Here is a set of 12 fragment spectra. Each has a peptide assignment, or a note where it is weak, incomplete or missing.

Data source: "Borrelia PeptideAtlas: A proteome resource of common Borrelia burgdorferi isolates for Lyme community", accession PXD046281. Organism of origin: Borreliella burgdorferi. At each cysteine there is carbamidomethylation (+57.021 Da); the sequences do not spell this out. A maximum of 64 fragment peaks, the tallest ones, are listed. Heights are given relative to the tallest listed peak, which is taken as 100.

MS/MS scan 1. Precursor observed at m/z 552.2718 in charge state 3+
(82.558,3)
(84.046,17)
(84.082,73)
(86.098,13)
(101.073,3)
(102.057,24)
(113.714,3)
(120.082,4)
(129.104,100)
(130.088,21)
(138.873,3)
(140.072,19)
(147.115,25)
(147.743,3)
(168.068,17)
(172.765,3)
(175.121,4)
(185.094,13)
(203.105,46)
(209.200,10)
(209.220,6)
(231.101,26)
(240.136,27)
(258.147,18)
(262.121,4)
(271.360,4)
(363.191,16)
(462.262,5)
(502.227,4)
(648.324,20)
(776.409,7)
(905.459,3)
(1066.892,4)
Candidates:
1. TEEKFNEKGEVSEK as its M+1 isotope | about even
2. TEEKFN[Deamidated]EKGEVSEK | less likely
Deamidation and a 13C precursor both add about 1 Da.
Measured neutral mass: 1653.794 Da (M+1 peak)
Peak identities (first sequence):
- y1 +K, 147.115
- y3 +SE, 363.191
- y4 +V, 462.262
- y6 +GE, 648.324
- y7 +K, 776.409
- y8 +E, 905.459
- b2 +TE, 231.101
- y1-H2O, 129.104
- y1-NH3, 130.088
- y2-H2O, 258.147
- a2, 203.105
- immonium E-H2O, 84.046
- immonium K-NH3, 84.082
- immonium E, 102.057
- immonium F, 120.082

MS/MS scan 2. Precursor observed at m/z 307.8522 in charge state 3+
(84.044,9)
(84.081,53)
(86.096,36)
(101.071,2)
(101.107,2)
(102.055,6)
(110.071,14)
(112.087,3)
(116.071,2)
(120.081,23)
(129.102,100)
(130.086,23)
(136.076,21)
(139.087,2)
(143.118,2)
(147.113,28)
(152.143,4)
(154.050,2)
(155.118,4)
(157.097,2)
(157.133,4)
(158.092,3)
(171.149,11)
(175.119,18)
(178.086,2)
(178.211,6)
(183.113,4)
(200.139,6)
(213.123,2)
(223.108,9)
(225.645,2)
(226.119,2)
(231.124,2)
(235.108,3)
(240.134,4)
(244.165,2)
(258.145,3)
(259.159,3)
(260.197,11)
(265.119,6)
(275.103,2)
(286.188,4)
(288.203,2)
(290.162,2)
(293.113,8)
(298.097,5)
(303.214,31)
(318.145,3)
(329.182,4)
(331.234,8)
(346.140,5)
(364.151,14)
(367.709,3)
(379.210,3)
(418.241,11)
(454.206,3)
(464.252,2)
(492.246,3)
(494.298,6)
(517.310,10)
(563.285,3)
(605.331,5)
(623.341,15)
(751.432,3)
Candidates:
1. [Acetyl]-KSAYVAKL | almost certain
PTMs: acetylation on the N-terminus
Monoisotopic mass: 920.5331 Da
Precursor error: +1.8 ppm
Measured neutral mass: 920.535 Da
Peak identities:
- y2 +KL, 260.197
- y3 +A, 331.234
- y7, 751.432
- b2 +[Acetyl]-KS, 258.145
- b3 +A, 329.182
- b4 +Y, 492.246
- y7-NH3++, 367.709
- b2-H2O, 240.134
- a1, 143.118
- a4, 464.252
- immonium K-NH3, 84.081
- immonium L/I, 86.096
- immonium K, 101.107
- immonium Y, 136.076

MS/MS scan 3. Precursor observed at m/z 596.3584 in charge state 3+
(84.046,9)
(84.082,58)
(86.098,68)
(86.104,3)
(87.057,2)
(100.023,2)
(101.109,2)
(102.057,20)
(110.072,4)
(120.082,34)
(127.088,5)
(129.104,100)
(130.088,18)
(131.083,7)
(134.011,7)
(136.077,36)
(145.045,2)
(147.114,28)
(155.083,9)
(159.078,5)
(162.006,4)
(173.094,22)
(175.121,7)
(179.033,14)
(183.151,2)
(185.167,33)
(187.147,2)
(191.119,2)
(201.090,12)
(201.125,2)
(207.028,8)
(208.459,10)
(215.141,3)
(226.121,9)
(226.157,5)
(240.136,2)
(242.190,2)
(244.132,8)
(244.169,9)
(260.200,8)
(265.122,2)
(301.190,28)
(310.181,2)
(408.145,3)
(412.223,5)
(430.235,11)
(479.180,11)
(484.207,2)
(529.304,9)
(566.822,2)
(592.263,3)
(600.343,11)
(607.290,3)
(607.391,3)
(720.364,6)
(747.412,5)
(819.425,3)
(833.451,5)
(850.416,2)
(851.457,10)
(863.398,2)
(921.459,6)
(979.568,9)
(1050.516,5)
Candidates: no reliable match
Measured neutral mass: 1786.053 Da

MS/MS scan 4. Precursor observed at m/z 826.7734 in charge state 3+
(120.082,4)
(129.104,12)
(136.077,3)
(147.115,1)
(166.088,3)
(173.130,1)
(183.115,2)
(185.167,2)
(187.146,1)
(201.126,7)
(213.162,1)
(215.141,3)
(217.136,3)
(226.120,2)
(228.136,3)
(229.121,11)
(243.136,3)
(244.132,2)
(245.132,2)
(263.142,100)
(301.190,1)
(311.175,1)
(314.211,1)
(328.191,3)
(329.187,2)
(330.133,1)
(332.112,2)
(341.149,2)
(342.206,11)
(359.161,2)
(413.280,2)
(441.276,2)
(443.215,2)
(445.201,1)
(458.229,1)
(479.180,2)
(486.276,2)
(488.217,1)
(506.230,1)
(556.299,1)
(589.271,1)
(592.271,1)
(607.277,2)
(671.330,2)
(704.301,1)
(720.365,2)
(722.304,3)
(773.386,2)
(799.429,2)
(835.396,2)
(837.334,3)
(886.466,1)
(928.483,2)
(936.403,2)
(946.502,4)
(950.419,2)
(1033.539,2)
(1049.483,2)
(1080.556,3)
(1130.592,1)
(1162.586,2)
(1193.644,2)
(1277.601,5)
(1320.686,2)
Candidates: unassigned
Measured neutral mass: 2477.298 Da

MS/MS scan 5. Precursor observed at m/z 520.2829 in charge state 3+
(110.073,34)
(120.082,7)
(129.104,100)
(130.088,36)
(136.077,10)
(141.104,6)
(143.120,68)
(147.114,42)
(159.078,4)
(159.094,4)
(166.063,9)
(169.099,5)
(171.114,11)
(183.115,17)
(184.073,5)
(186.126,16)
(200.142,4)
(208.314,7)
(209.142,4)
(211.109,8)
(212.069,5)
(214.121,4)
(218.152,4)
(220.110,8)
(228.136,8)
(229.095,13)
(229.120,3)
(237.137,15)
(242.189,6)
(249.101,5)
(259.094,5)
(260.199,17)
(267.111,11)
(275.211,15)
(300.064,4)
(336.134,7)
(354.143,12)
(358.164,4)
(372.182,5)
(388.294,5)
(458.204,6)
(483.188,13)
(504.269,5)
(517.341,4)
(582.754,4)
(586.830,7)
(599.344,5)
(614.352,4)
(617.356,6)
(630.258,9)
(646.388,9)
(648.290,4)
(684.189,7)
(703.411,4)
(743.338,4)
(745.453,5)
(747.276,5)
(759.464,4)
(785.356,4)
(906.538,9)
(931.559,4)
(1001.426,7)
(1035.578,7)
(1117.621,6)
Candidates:
1. LNN[Deamidated]VDASVKIDEIK | more likely than not
2. LNNVDASVKIDEIK as its M+1 isotope | less likely
3. LN[Deamidated]NVDASVKIDEIK | less likely
Measured neutral mass: 1557.827 Da
Peak identities (first sequence):
- y1 +K, 147.114
- y2 +I, 260.199
- y4 +DE, 504.269
- y5 +I, 617.356
- y6 +K, 745.453
- y8 +SV, 931.559
- y10 +DA, 1117.621
- b2 +LN, 228.136
- y1-H2O, 129.104
- y1-NH3, 130.088
- y2-H2O, 242.189
- y5-H2O, 599.344
- b2-NH3, 211.109
- a2, 200.142
- internal IDE, 358.164

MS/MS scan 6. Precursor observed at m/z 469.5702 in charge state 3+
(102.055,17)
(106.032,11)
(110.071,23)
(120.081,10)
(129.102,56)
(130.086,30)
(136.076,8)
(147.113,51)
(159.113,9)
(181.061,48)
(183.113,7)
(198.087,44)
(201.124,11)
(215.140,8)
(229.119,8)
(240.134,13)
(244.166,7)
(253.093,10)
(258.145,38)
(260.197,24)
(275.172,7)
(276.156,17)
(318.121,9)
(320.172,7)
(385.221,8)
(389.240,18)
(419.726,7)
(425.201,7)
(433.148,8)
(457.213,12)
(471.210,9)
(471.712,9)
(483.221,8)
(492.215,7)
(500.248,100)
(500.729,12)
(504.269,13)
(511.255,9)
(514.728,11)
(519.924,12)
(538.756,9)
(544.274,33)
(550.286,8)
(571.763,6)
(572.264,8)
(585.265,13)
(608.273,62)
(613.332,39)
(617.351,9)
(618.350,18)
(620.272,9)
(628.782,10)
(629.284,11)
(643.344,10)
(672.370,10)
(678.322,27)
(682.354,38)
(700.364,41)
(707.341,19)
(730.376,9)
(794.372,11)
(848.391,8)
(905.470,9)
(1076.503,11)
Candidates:
1. RVEDLSVGM[Oxidation]EQK | almost certain
PTMs: oxidation on M9
Monoisotopic mass: 1405.6871 Da
Precursor error: +1.2 ppm
Measured neutral mass: 1405.689 Da
Peak identities:
- y1 +K, 147.113
- y2 +Q, 275.172
- y5 +GM[Oxidation]E, 608.273
- y6 +V, 707.341
- y7 +S, 794.372
- b3 +RVE, 385.221
- b4 +D, 500.248
- b5 +L, 613.332
- b6 +S, 700.364
- y1-H2O, 129.102
- y1-NH3, 130.086
- y2-NH3, 258.145
- y5-CH4SO, 544.274
- y6-CH4SO, 643.344
- y7-CH4SO, 730.376
- b2-NH3++, 120.081
- b4-NH3, 483.221
- b6-H2O, 682.354
- b8-H2O++, 419.726
- a6, 672.370
- internal LS-H2O, 183.113
- internal LS, 201.124
- internal VE, 229.119
- immonium E, 102.055

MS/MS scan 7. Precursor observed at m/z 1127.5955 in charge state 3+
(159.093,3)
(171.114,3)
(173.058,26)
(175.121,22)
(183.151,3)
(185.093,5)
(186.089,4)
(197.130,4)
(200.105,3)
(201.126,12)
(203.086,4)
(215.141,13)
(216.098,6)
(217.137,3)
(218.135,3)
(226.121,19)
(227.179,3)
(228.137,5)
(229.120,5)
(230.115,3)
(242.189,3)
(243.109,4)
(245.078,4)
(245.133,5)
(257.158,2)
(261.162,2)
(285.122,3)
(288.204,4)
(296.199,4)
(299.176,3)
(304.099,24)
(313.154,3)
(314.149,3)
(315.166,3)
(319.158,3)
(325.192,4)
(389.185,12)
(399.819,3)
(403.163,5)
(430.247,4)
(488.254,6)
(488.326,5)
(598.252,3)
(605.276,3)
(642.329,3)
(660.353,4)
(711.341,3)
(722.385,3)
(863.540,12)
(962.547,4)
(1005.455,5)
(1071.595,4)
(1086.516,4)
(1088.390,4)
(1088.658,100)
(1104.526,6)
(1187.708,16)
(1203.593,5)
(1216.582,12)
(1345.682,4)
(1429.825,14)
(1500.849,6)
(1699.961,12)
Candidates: unassigned
Measured neutral mass: 3379.765 Da

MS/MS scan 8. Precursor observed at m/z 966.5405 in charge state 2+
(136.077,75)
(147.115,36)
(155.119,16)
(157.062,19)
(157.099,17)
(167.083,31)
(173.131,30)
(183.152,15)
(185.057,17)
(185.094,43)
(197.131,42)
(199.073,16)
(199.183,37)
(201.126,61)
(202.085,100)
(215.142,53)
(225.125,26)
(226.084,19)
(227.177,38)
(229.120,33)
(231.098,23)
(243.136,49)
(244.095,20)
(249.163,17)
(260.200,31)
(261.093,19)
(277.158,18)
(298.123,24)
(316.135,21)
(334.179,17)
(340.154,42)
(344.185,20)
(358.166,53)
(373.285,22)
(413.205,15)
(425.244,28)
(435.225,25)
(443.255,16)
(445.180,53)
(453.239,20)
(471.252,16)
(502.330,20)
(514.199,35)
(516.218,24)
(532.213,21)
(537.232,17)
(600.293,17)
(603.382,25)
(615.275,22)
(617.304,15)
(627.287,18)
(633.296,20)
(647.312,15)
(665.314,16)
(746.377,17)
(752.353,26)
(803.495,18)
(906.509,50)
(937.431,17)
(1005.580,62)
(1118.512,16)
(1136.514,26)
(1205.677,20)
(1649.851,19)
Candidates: not identified
Measured neutral mass: 1931.066 Da

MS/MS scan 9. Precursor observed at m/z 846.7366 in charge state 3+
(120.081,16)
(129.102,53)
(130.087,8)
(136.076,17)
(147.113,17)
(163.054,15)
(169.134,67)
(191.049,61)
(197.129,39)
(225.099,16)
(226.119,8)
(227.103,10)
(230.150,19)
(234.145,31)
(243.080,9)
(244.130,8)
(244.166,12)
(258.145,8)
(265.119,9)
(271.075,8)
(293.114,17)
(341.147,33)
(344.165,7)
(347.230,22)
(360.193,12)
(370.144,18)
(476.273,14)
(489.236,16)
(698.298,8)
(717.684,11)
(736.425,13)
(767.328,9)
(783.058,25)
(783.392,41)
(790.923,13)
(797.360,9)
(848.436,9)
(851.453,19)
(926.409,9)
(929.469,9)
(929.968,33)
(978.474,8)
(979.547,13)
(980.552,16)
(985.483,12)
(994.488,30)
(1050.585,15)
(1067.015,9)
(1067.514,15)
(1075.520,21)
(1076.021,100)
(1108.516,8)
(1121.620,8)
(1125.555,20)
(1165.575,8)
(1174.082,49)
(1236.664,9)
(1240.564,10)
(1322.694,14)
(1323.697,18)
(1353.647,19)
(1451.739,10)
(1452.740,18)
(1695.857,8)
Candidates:
1. [Acetyl]-M[Oxidation]PVYEYDKESN[Deamidated]AAKDFLELSK as its M+2 isotope | almost certain
PTMs: acetylation on the N-terminus, oxidation on M1 and deamidation on N11
Monoisotopic mass: 2535.1727 Da
Measured neutral mass: 2537.188 Da (M+2 peak)
Peak identities:
- y1 +K, 147.113
- y2 +S, 234.145
- y3 +L, 347.230
- y4 +E, 476.273
- y6 +FL, 736.425
- y7 +D, 851.453
- y8 +K, 979.547
- y9 +A, 1050.585
- y10 +A, 1121.620
- y11 +N[Deamidated], 1236.664
- y12 +S, 1323.697
- y13 +E, 1452.740
- y14++ +K, 790.923
- y15 +D, 1695.857
- y15++, 848.436
- y16++ +Y, 929.968
- y17++ +E, 994.488
- y18++ +Y, 1076.021
- y18+++, 717.684
- y19++ +V, 1125.555
- y20++ +P, 1174.082
- y20+++, 783.058
- y1-H2O, 129.102
- y1-NH3, 130.087
- y6-NH3++, 360.193
- y17-H2O++, 985.483
- y18-H2O++, 1067.015
- y18-NH3++, 1067.514
- y20-NH3++, 1165.575
- internal PV-CO, 169.134
- internal PV, 197.129
- internal KE-CO, 230.150
- internal DK, 244.130
- internal KE, 258.145
- internal YE-CO, 265.119
- internal YE, 293.114
- internal PVYE, 489.236
- internal PVYEYD, 767.328
- immonium F, 120.081
- immonium Y, 136.076
- y20+++ isotope, 783.392
- y8 isotope, 980.552

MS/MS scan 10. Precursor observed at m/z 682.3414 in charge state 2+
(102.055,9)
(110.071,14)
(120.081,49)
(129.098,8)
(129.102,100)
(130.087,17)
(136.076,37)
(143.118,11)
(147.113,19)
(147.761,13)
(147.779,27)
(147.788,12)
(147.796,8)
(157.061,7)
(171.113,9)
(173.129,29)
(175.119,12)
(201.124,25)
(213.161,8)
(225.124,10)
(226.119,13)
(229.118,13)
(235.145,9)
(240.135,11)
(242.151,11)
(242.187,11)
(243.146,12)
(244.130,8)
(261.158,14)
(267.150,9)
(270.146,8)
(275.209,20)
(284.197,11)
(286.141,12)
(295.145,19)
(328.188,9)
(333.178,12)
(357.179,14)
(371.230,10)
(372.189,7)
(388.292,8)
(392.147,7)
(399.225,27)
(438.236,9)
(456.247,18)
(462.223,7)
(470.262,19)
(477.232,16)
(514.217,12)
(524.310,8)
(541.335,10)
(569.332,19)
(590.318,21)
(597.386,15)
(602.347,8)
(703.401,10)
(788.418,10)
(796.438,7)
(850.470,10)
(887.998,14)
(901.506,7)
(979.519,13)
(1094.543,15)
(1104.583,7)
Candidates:
1. [Acetyl]-NLDEFILSENK | almost certain
PTMs: acetylation on the N-terminus
Monoisotopic mass: 1362.6667 Da
Precursor error: +1.1 ppm
Measured neutral mass: 1362.668 Da
Peak identities:
- y1 +K, 147.113
- y2 +N, 261.158
- y4 +SE, 477.232
- y5 +L, 590.318
- y6 +I, 703.401
- y7 +F, 850.470
- y8 +E, 979.519
- y9 +D, 1094.543
- b1 +[Acetyl]-N, 157.061
- b2 +L, 270.146
- b4 +DE, 514.217
- y1-H2O, 129.102
- y1-NH3, 130.087
- y2-H2O, 243.146
- y2-NH3, 244.130
- y3-H2O, 372.189
- a2, 242.151
- a3, 357.179
- internal DEF, 392.147
- immonium E, 102.055
- immonium F, 120.081

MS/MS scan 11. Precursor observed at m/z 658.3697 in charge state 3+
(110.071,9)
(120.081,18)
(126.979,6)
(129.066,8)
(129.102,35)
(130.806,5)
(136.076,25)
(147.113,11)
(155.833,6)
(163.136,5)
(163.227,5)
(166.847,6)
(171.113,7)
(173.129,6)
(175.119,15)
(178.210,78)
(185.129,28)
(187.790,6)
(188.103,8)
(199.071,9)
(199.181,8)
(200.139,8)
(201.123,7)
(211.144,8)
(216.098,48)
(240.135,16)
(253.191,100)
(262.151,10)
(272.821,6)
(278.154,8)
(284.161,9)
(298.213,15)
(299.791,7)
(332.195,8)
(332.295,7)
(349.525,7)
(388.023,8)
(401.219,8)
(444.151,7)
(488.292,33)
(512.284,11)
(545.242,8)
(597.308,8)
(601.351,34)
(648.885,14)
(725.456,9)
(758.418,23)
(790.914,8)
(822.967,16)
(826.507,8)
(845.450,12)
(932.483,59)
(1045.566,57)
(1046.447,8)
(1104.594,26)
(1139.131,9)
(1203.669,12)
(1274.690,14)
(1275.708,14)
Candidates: no confident match
Measured neutral mass: 1972.087 Da

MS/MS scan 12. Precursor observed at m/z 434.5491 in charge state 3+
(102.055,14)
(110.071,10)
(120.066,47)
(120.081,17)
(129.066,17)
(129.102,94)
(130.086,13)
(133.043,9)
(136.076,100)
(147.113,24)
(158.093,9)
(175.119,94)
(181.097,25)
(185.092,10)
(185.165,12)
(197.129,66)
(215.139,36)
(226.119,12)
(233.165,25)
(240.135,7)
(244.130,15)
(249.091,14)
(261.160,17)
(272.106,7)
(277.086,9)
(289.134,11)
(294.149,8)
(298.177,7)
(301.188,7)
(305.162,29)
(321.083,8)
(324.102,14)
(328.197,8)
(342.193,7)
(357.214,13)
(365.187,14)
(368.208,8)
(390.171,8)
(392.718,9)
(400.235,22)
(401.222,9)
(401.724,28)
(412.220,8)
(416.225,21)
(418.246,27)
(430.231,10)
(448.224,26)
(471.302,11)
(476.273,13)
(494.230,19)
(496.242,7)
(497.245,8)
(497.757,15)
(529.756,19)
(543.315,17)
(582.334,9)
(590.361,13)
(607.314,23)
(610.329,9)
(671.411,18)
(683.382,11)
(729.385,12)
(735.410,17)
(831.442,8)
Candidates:
1. EIYCKIEAM[Oxidation]K as its M+1 isotope | almost certain
PTMs: oxidation on M9
Monoisotopic mass: 1299.6203 Da
Measured neutral mass: 1300.625 Da (M+1 peak)
Peak identities:
- y1 +K, 147.113
- y2 +M[Oxidation], 294.149
- y3 +A, 365.187
- y4 +E, 494.230
- y5 +I, 607.314
- y6 +K, 735.410
- y6++, 368.208
- y7++ +C, 448.224
- y8++ +Y, 529.756
- y1-H2O, 129.102
- y1-NH3, 130.086
- y3-CH4SO, 301.188
- y4-CH4SO, 430.231
- y5-CH4SO, 543.315
- y6-CH4SO, 671.411
- y7-CH4SO, 831.442
- y7-CH4SO++, 416.225
- y8-CH4SO++, 497.757
- a1, 102.055
- a2, 215.139
- immonium C(cam), 133.043
- immonium Y, 136.076